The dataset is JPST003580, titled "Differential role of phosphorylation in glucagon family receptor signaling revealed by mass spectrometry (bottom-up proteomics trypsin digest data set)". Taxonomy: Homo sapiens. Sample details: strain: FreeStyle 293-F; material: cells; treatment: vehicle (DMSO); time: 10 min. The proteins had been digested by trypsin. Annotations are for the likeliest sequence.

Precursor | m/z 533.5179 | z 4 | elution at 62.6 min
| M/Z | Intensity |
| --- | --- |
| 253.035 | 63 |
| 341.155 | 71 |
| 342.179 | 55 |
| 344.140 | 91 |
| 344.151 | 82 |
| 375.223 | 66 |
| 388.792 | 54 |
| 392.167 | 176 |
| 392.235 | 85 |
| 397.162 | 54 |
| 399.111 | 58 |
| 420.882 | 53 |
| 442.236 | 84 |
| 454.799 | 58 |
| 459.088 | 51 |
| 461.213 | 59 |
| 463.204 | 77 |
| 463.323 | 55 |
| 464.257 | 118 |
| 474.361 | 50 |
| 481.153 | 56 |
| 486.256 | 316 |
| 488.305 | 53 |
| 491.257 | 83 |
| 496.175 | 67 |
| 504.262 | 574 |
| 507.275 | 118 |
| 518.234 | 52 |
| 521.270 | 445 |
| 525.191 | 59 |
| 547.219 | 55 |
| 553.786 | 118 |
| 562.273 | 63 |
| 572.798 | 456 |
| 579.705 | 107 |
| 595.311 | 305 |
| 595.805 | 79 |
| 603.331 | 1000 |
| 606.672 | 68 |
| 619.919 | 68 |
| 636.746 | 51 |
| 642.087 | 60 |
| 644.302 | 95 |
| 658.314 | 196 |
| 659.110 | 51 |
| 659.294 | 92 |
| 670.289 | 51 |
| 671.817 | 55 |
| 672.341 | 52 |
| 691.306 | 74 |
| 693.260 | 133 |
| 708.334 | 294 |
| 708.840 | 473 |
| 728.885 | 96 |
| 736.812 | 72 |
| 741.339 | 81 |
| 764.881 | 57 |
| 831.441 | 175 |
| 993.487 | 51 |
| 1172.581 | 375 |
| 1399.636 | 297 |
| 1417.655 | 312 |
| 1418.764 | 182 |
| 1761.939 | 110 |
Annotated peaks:
344.14 → VED internal
375.22 → y3
442.24 → b4
464.26 → b8++
486.26 → y4-H2O
504.26 → y4
521.27 → b9++
603.33 → y5
658.31 → b6
672.34 → y11-NH3++
708.33 → b12++
708.84 → b12++ isotope
728.89 → y12-NH3++
764.88 → b13++
831.44 → y7
1172.58 → b10
Proposed sequence: GRLDSELRNMQDLVEDLK
Assignment confidence: almost certain
Calculated mass: 2130.0739 Da | Backbone bonds with an ion: 10 of 17 | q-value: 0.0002 | Neutral mass: 2130.042 Da